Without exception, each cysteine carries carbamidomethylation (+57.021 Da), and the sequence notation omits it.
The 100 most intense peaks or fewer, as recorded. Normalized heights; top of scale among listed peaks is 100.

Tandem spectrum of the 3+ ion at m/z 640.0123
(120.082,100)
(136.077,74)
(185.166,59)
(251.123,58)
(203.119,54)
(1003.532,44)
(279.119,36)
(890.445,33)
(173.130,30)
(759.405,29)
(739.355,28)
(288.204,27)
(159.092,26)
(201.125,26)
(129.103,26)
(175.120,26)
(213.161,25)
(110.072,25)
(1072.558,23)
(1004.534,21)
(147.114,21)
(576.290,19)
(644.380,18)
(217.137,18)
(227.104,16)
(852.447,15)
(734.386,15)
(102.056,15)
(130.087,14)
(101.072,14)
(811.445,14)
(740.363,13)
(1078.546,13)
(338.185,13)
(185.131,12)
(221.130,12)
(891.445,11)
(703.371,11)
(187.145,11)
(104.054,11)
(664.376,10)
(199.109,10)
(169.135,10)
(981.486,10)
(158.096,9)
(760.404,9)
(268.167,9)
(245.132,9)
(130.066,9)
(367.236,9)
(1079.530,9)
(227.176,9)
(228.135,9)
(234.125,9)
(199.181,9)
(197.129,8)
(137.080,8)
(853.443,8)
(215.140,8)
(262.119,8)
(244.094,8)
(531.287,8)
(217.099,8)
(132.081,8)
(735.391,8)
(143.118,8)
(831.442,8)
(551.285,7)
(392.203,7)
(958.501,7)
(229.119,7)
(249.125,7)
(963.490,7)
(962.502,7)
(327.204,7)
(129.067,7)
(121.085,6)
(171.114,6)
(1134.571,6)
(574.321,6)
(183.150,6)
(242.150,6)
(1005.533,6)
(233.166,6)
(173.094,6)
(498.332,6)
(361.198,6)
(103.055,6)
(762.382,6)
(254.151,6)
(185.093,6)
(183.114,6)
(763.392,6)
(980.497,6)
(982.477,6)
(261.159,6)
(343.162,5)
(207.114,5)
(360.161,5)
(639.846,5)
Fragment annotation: 101.072 Imm-Q | 102.056 Imm-E | 136.077 Imm-Y | 137.080 Imm-Y 13C | 158.096 y1-NH3 | 159.092 Imm-W | 175.120 y1 | 185.166 a2 | 213.161 b2 | 245.132 y3 2+ | 343.162 internal LND | 361.198 y2 | 367.236 b4-H2O | 498.332 b5 | 576.290 y4 | 739.355 y5 | 740.363 y5 13C | 852.447 y6 | 853.443 y6 13C | 963.490 y7-H2O | 981.486 y7 | 1078.546 y8
Plausible peptides:
  IVATILNDPELYSQWR [0.99]
PTMs: none; Elemental formula: C88H136N22O26; Monoisotopic mass: 1916.9996 Da; Mass error: +8.1 ppm; Cleavages seen: 10 of 15; Precursor neutral mass: 1917.015 Da

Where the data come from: Organism(s): Candida albicans. Recorded for this sample: material: isolated mitochondria; extract: FASP trypsin digest. The protease used was trypsin. The instrument in this experiment was LTQ Orbitrap Elite; ions were fragmented by HCD.